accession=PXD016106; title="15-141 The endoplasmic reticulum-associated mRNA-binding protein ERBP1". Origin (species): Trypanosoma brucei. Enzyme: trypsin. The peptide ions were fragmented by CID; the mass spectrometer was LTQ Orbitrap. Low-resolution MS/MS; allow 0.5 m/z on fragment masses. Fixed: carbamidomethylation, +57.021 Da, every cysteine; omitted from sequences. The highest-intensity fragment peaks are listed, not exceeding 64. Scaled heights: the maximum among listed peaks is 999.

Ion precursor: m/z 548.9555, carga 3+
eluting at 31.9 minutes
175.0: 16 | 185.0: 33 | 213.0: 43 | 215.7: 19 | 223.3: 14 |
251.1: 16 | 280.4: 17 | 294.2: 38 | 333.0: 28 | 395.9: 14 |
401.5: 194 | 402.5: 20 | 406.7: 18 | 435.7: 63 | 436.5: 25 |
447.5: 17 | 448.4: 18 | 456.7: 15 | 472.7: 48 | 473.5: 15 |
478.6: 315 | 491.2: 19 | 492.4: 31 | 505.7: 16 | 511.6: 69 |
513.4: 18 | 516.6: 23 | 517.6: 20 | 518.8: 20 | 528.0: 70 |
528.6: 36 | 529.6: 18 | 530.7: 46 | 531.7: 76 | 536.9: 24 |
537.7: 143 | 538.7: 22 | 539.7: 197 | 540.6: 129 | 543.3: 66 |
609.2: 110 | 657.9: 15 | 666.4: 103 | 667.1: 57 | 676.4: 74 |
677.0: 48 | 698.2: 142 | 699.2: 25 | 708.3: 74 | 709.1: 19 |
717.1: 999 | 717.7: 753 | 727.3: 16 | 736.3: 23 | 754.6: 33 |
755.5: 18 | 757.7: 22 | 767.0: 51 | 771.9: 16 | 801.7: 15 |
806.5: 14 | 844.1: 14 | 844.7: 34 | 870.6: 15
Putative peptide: LVTDDGKDIEEVRR, probability 0.95
Modifications: none
Molecular formula: C68H117N21O26
Share of listed intensity explained: 36%
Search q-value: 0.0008
Peak labels: y(6)(2+) (401.5), y(12)(3+) (478.6), y(10)(2+) (609.2), y(11)(2+) (666.4), y(12)(2+) (717.1)